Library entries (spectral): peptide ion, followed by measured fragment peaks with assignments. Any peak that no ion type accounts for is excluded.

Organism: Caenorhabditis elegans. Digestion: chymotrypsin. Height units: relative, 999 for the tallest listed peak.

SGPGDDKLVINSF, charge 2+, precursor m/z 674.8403
120.080 388 immonium F
155.082 97 int GP
166.086 595 y1
174.087 160 int NS-CO
185.165 70 int LV-CO
202.082 373 int NS
213.160 104 int LV
228.134 176 int IN
235.108 215 y2-H2O
253.118 779 y2
270.108 196 int PGD
315.166 82 int INS
349.151 236 y3-H2O
367.161 113 y3
385.136 206 int PGDD
396.152 87 b5-H2O
414.163 90 b5
456.281 79 int DKLV
462.233 64 y4-H2O
472.243 81 int DDKL
511.179 115 b6-H2O
513.231 251 int PGDDK
594.301 126 y11-NH3^2
626.316 180 int PGDDKL
657.285 229 b7
742.372 91 a8
752.359 357 b8-H2O
770.369 703 b8
841.441 144 a9
851.427 169 b9-H2O
869.437 999 b9
982.521 401 b10
1090.541 106 y10-NH3
1096.562 100 b11
P(correct): 99%